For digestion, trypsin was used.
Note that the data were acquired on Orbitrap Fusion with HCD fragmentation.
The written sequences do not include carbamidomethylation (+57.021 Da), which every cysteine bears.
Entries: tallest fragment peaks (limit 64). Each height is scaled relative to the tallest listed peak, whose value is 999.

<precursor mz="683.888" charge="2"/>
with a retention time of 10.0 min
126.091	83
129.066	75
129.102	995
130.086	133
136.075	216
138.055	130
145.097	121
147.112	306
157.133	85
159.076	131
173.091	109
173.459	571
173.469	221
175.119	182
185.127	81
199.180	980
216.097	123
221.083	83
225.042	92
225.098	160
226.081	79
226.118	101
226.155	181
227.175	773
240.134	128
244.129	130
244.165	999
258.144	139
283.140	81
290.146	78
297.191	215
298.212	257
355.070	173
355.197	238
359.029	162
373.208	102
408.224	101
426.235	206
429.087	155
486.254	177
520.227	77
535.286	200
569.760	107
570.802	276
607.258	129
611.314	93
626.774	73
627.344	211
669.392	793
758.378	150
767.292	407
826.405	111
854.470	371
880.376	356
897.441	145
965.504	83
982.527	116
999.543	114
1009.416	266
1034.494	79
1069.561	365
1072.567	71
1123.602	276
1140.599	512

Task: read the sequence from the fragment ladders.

The uncharged mass of the precursor at m/z 683.888 (2+) is 1365.761 Da.

The y ions, taken from the C-terminus, build up from water plus a proton (19.018):
y1 147.112: +128.094 = K
y2 244.165: +97.053 = P
y3 373.208: +129.043 = E
y? 669.392: +296.184 = an unresolved gap
y? 854.470: +185.078 = a mass that would fit A + N, or G + Q
y? 982.527: +128.057 = Q
y? 1069.561: +87.034 = S
y? 1140.599: +71.038 = A
From the last y ion to the intact peptide (MH+): 226.17 = possibly L/I + L/I

b series, N-terminal residue first, counted from a proton (1.007):
b2 227.175: +226.168 = possibly L/I + L/I
b3 298.212: +71.037 = A
b? 1123.602: +825.390 = an unresolved gap
Last b ion to whole peptide (MH+, less water): 225.16 = a mass that would fit K + P

Together the steps give <gap 226.168>ASQ<gap 185.078><gap 296.184>EPK, with each open stretch written as its mass.

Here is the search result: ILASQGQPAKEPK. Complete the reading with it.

IL accounts for the 226.168 gap (calc. 226.168).
GQ accounts for the 185.078 gap (calc. 185.080).
PAK accounts for the 296.184 gap (calc. 296.185).
Total: 1365.762 Da calculated, 1365.761 Da from the precursor.

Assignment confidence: very high
Peak annotations: 129.102 is y1-H2O+, 130.086 is y1-NH3+, 147.112 is y1+, 157.133 is int. LA-CO, 159.076 is int. AS, 185.127 is int. LA, 199.180 is a2+, 216.097 is int. SQ, 226.118 is int. QP, 226.155 is y2-H2O+, 227.175 is b2+, 240.134 is int. KE-H2O, 244.165 is y2+, 258.144 is int. KE, 283.140 is int. GQP, 297.191 is int. PAK, 298.212 is b3+, 355.197 is y3-H2O+, 373.208 is y3+, 426.235 is int. PAKE, 535.286 is y10++, 570.802 is y11++, 627.344 is y12++, 669.392 is y6+, 854.470 is y8+, 965.504 is y9-NH3+, 982.527 is y9+, 1069.561 is y10+, 1123.602 is b11+, 1140.599 is y11+